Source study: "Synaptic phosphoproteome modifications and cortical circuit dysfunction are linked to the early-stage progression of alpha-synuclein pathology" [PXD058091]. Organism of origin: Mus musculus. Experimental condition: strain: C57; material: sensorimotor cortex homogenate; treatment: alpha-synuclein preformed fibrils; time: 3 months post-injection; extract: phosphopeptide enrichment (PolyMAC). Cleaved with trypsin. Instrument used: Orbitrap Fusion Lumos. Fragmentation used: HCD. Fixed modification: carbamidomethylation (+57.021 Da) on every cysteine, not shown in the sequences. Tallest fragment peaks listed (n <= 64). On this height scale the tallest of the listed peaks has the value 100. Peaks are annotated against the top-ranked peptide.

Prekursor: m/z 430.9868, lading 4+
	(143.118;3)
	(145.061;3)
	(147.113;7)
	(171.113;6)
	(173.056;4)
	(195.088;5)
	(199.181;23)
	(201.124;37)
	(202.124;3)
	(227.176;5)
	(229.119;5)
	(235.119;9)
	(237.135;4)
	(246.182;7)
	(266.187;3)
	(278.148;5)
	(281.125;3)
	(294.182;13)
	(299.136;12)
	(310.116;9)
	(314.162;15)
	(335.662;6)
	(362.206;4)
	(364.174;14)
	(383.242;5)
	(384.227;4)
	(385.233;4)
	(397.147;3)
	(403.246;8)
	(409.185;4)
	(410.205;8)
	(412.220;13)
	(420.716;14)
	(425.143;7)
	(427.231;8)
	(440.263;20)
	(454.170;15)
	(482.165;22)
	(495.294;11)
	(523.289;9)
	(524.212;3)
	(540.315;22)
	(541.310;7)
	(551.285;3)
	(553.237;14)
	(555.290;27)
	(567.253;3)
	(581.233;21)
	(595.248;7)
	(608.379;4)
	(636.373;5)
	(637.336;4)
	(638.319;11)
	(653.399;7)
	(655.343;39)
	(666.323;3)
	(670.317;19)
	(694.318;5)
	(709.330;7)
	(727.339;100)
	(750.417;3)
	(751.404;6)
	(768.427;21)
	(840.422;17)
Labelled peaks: 147.113 y1 +K, 246.182 y2 +V, 383.242 y3 +H, 440.263 y4 +G, 555.290 y5 +D, 278.148 y5 2+, 670.317 y6 +D, 335.662 y6 2+, 727.339 y7 +G, 364.174 y7 2+, 840.422 y8 +L, 420.716 y8 2+, 229.119 b2 +DI, 655.343 b6, 768.427 b7 +L, 709.330 y7-H2O, 523.289 b5-H2O, 637.336 b6-H2O, 638.319 b6-NH3, 750.417 b7-H2O, 751.404 b7-NH3, 201.124 a2, 143.118 int(LG-CO), 145.061 int(GD-CO), 171.113 int(LG), 173.056 int(GD), 195.088 int(GH), 199.181 int(LL-CO), 227.176 int(LL), 237.135 int(HV), 281.125 int(PSN-H2O), 299.136 int(PSN), 310.116 int(DGH), 409.185 int(DGHV), 412.220 int(PSNL), 425.143 int(DDGH), 427.231 int(KPSN)
Putative peptide: DIKPSNLLLGDDGHVK
Certainty: confident, 99%
Modified residues: none | Formula: C75H125N21O25 | Calculated monoisotopic mass: 1719.9155 Da | Share of listed intensity explained: 68% | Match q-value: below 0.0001 | Protein: Calcium/calmodulin-dependent protein kinase kinase 1 (Camkk1, Q8VBY2) | Position in protein: 275-290 | Taxon: Mus musculus